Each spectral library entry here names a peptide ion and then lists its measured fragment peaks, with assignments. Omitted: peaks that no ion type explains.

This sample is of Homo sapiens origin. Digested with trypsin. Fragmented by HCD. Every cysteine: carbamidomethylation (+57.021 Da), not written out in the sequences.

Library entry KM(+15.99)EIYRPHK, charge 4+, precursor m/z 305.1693
110.073|166 "immonium H"
129.104|619 "y(1)-H2O"
130.088|295 "y(1)-NH3"
136.077|446 "immonium Y"
147.114|269 "y(1)"
212.141|297 "b(2)-CH4SO"
259.113|137 "b(2)-NH3"
266.163|101 "y(2)-H2O"
269.169|102 "y(4)++"
276.140|98 "b(2)"
284.174|88 "y(2)"
300.913|64 "precursor-NH3++++"
341.184|180 "b(3)-CH4SO"
350.701|1000 "y(5)++"
363.219|102 "y(3)-H2O"
381.228|151 "y(3)"
387.173|258 "b(3)-H2O"
388.157|136 "b(3)-NH3"
405.183|370 "b(3)"
407.243|135 "y(6)++"
462.760|164 "y(7)-H2O++"
537.334|72 "y(4)"
554.288|520 "YRPH internal"
700.393|106 "y(5)"
Certainty: almost certain